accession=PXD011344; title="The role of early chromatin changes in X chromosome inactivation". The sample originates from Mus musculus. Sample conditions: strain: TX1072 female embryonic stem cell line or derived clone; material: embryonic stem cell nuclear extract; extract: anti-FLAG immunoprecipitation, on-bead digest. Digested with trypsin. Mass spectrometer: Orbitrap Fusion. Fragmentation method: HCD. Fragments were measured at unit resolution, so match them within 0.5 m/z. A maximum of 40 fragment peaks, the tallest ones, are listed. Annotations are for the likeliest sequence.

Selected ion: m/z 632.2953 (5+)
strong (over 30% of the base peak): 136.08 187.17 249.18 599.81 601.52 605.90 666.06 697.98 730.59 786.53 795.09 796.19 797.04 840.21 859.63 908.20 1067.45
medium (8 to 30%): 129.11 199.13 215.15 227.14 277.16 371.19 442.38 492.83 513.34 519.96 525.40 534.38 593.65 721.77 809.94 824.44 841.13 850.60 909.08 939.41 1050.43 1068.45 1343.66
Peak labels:
mz,ion
795.09,y13 2+
605.90,y15 3+
136.08,Imm-Y
249.18,a2
730.59,y12 2+
908.20,y15 2+
666.06,y11 2+
1067.45,b9-NH3
601.52,y10 2+
859.63,y14 2+
513.34,y5
277.16,b2
1068.45,b9-NH3 13C
129.11,y1-H2O
519.96,y9 2+
371.19,y3
1343.66,b12
442.38,y4
First choice: LYQDTRGSYGSDPEEEEYRQQLAAHSK
Assignment confidence: 0.90
Elemental formula: C134H201N39O50; Error: +0.5 ppm; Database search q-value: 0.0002; From protein: Tight junction protein 2 (Tjp2, Q9Z0U1); Position in protein: 1126-1152; Measured neutral mass: 3156.440 Da; Order taken from the database: L1-Y2, Q3-D12, R19-L22, H25-K27